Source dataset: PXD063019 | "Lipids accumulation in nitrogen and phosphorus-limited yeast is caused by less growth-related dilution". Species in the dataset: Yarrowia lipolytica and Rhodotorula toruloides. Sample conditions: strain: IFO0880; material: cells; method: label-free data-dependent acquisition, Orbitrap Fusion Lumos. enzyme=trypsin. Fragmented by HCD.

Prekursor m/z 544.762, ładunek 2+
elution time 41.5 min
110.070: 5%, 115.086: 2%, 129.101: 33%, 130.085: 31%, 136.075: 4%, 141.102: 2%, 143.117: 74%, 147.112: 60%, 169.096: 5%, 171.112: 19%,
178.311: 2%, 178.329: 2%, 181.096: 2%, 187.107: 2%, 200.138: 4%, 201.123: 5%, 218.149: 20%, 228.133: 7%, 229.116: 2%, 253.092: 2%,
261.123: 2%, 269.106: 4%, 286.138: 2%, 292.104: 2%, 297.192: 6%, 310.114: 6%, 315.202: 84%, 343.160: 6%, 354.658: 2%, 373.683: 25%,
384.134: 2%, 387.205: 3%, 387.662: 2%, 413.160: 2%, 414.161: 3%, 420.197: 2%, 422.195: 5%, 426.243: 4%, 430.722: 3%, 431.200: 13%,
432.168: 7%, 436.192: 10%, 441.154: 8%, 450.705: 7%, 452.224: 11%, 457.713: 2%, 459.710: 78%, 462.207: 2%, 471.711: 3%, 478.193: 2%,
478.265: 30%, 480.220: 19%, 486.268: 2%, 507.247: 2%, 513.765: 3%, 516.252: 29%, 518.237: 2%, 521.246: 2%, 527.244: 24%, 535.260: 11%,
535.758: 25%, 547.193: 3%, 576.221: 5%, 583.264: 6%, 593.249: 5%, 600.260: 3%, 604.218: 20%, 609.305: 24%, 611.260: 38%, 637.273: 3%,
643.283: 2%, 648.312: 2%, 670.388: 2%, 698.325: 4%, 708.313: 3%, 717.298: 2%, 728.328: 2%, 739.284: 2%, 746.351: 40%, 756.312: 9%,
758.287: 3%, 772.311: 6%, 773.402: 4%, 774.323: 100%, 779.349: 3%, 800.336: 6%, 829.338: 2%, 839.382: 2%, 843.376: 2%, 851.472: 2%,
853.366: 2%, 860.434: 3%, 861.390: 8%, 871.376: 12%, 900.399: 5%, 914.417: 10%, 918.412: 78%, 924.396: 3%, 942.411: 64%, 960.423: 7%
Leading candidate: GLGDHMYPAK
Estimated confidence: 99%
Elemental formula: C48H73N13O14S
Calculated monoisotopic mass: 1087.5121 Da
Bond coverage: 9 of 9
Precursor neutral mass: 1087.509 Da
Residues the ladder does not order: none
Fragment assignments: 774.323 = b7, 315.202 = y3, 459.710 = y8^2, 918.412 = y8, 143.117 = a2, 942.411 = b9, 147.112 = y1, 611.260 = b6, 129.101 = y1-H2O, 130.085 = y1-NH3, 478.265 = y4, 516.252 = y9^2, 373.683 = y6^2, 535.758 = parent-H2O^2, 609.305 = y5, 218.149 = y2, 171.112 = b2, 480.220 = b5, 431.200 = y7^2, 871.376 = b8, 452.224 = a5, 436.192 = b8^2, 914.417 = a9, 756.312 = b7-H2O, 861.390 = y7, 441.154 = int. GDHM, 450.705 = y8-H2O^2, 228.133 = b3, 432.168 = int. HMY, 310.114 = int. GDH, 297.192 = y3-H2O, 343.160 = b4, 583.264 = a6, 169.096 = int. PA, 900.399 = y8-H2O, 110.070 = imm. H, 422.195 = y7-H2O^2, 593.249 = b6-H2O, 201.123 = y2-NH3, 136.075 = imm. Y, 269.106 = int. HM, 200.138 = a3, 924.396 = b9-H2O, 471.711 = b9^2, 547.193 = int. DHMY, 141.102 = int. PA-CO, 462.207 = b5-H2O, 843.376 = y7-H2O, 384.134 = int. DHM, 853.366 = b8-H2O, 261.123 = int. YP, 253.092 = int. DH, 387.662 = b7^2, 507.247 = y9-H2O^2, 286.138 = int. LGD